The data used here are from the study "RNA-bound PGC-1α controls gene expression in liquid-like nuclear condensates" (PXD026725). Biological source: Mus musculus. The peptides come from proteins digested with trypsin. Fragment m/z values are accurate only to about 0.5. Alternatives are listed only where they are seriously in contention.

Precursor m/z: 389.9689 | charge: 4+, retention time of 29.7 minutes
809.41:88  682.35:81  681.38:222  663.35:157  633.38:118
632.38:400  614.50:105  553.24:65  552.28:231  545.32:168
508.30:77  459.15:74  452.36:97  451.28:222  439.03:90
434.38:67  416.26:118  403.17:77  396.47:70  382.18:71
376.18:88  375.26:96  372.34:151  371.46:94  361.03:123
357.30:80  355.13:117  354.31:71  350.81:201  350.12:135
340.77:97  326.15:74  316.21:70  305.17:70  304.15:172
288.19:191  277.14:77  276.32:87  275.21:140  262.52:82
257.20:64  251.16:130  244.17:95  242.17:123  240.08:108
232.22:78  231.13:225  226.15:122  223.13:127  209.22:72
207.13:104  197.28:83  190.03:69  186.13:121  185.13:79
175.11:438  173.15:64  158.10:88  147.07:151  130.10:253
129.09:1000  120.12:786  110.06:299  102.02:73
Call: AGKHLQLKETFER
P(correct): 99%
Modifications: none; Formula: C69H113N21O20; Calculated monoisotopic mass: 1555.8471 Da; Bonds covered: 8 of 12; From protein: Myosin-binding protein C, slow-type (Mybpc1, A0A571BEN1); Organism: Mus musculus; Order not shown by the fragments: A1-G2, H4-L7
Fragment annotation: 110.06 is H immonium, 120.12 is F immonium, 129.09 is b(2), 158.10 is y(1)-NH3, 175.11 is y(1), 226.15 is y(3) 2+, 257.20 is b(3), 304.15 is y(2), 439.03 is b(8) 2+, 451.28 is y(3), 552.28 is y(4), 553.24 is y(4) isotope, 663.35 is y(5)-H2O, 681.38 is y(5), 682.35 is y(5) isotope, 809.41 is y(6)